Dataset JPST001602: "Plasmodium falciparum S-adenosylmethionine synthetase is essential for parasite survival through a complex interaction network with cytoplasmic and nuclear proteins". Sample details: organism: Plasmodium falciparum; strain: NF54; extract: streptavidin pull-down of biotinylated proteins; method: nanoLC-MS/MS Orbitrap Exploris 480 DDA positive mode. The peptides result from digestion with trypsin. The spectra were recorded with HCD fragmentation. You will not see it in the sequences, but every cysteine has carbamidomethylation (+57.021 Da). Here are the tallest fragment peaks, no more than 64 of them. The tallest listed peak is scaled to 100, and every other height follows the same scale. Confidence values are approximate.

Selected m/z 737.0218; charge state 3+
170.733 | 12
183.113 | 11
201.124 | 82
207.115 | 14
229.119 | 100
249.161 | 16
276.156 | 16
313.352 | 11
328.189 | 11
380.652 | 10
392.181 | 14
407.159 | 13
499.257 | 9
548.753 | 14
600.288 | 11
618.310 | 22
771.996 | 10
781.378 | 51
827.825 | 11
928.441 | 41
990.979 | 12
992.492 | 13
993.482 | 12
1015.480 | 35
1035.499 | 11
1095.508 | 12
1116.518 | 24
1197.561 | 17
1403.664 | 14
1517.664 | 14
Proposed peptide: VEVLNHNGETTSFYNEVEK
Confidence in the match: 99%
Modifications: none | Molecular formula: C96H145N25O35 | Precursor error: +4.6 ppm | Explained intensity: 70% | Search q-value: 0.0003 | Observed mass: 2208.044 Da | Residues whose order the peaks leave open: V1-E2, L4-H6, N7-E9, N15-V17, E18-K19
Fragment matches:
170.733 | 12 n/a
183.113 | 11 n/a
201.124 | 82 a2
207.115 | 14 n/a
229.119 | 100 b2
249.161 | 16 n/a
276.156 | 16 y2
313.352 | 11 n/a
328.189 | 11 b3
380.652 | 10 n/a
392.181 | 14 n/a
407.159 | 13 YNE internal
499.257 | 9 n/a
548.753 | 14 n/a
600.288 | 11 y5-H2O
618.310 | 22 y5
771.996 | 10 n/a
781.378 | 51 y6
827.825 | 11 n/a
928.441 | 41 y7
990.979 | 12 y17²⁺
992.492 | 13 b9
993.482 | 12 n/a
1015.480 | 35 y8
1035.499 | 11 n/a
1095.508 | 12 n/a
1116.518 | 24 y9
1197.561 | 17 n/a
1403.664 | 14 n/a
1517.664 | 14 y13